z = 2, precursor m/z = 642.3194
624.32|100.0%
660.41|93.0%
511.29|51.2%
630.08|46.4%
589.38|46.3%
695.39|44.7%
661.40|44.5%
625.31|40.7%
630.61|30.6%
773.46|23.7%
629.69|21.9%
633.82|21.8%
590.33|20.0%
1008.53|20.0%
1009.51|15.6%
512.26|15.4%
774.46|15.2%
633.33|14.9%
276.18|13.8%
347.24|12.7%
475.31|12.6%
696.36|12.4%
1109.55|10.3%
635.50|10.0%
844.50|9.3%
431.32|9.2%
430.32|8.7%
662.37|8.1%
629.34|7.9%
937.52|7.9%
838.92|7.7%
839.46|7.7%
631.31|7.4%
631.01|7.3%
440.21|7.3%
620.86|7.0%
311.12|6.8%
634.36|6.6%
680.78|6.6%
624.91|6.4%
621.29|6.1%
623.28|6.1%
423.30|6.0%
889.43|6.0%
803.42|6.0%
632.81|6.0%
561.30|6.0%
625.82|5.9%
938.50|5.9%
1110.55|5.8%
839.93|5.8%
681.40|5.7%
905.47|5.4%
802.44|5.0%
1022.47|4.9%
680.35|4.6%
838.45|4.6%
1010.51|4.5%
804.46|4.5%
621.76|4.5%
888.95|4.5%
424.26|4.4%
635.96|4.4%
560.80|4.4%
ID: (pyro)-QAQEAIANQATR
Reliability: 0.99
Formula: C52H86N18O20; Monoisotopic mass: 1282.6266 Da; Mass error: -1.8 ppm; Cleavages seen: 9 of 11; Protein: Small ribosomal subunit protein uS2 (rpsB, B7GQR8); Location: 75-86; Protein's organism: Bifidobacterium longum; Observed mass: 1282.624 Da; Order not fixed by the main ion series: Q1-Q3
Interpreted peaks:
276.18,y2
311.12,b3
347.24,y3
440.21,b4
475.31,y4
511.29,b5
512.26,b5 13C
589.38,y5
590.33,y5 13C
624.32,b6
633.33,precursor-H2O^2
660.41,y6
661.40,y6 13C
695.39,b7
696.36,b7 13C
773.46,y7
774.46,y7 13C
844.50,y8
937.52,b9
938.50,b9 13C
1008.53,b10
1009.51,b10 13C
1109.55,b11
1110.55,b11 13C

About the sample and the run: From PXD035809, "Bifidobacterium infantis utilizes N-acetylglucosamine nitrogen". The study's record names Bifidobacterium longum subsp. infantis and Bifidobacterium longum subsp. infantis ATCC 15697 = JCM 1222 = DSM 20088. The sample: strain: ATCC 15697 (UMA 272); material: cells; medium: modified MRS with L-cysteine 0.03% and N-acetylglucosamine 2%; treatment: 15N-labeled N-acetylglucosamine; time: mid-exponential phase. Proteins were cut into peptides with trypsin. Instrument | Orbitrap Fusion. Expect fragment mass errors of up to 0.5 m/z.